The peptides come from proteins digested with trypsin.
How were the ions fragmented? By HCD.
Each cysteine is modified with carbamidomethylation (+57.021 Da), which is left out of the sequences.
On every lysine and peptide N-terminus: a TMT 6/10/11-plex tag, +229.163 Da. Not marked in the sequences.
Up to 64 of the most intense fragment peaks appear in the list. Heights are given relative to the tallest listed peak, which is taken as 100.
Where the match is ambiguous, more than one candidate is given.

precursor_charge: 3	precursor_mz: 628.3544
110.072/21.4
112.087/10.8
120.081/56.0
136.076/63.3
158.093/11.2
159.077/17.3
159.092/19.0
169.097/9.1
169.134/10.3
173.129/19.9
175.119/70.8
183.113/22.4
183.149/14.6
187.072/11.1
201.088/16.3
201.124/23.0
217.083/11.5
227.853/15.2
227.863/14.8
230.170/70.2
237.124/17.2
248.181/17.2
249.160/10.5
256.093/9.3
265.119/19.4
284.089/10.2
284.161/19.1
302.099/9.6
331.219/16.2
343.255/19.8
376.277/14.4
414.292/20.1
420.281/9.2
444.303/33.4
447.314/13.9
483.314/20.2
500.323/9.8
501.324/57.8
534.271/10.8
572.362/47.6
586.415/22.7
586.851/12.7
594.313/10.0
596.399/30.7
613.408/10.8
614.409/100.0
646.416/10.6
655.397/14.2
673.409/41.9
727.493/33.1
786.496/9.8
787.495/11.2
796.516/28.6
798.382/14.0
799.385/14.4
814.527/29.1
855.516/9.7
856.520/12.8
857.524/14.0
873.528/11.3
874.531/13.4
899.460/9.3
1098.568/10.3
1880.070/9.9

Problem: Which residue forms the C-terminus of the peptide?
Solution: Arginine, symbol R.

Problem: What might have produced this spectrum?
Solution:
* TIQTISLVTYLMDR (99%)

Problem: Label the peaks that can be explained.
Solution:
175.119 → y1
534.271 → y4
798.382 → y6
331.219 → b1
444.303 → b2
572.362 → b3
673.409 → b4
786.496 → b5
873.528 → b6
158.093 → y1-17
655.397 → b4-18
855.516 → b6-18
112.087 → imm. R-17
136.076 → imm. Y
230.170 → whole tag
799.385 → y6 M+1

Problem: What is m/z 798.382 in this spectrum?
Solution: For m/z 798.382, the assignment is y6: the last 6 residues (TYLMDR), charge 1+.

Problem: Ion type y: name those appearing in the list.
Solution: y1, y4 and y6.